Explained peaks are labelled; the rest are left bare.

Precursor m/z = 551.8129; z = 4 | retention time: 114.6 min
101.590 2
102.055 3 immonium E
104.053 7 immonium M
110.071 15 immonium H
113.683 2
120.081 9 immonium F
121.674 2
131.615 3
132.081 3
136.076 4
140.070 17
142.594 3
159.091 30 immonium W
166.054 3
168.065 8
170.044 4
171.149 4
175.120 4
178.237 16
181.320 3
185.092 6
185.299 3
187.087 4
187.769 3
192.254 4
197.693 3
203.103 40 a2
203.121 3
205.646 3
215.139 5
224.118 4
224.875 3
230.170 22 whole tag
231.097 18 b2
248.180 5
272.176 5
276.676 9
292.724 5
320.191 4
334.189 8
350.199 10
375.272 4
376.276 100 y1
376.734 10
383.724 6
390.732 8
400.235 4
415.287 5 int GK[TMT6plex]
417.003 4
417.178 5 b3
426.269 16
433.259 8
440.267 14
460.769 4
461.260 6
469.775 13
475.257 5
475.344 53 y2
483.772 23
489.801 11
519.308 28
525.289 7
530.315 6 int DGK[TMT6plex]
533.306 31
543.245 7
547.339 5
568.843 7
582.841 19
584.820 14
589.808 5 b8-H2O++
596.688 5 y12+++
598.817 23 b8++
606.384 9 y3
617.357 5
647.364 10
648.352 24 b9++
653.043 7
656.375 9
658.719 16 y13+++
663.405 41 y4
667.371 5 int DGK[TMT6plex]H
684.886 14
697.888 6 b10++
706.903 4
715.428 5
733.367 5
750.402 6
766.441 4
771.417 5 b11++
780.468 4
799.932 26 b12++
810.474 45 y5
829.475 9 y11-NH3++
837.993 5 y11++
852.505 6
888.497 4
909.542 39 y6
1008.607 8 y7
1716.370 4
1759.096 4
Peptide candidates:
1. TEWLDGK[TMT6plex]HVVFGMVK[TMT6plex] 99%
Modifications: a TMT 6/10/11-plex tag on K7 and a TMT 6/10/11-plex tag on K15
Molecular formula: C97[13C]8H164N22[15N]2O25S
Precursor error: -0.2 ppm
Matched intensity: 54%
Backbone bonds with an ion: 10 of 14
Neutral mass: 2203.222 Da
Stretches of unproven order: T1-E2, D5-H8

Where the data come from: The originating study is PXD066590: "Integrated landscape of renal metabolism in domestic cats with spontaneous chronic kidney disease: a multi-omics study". The sample analysed here came from Felis catus. Conditions of this sample: material: kidney medulla. The protease here was trypsin. Source instrument: Orbitrap Fusion Lumos.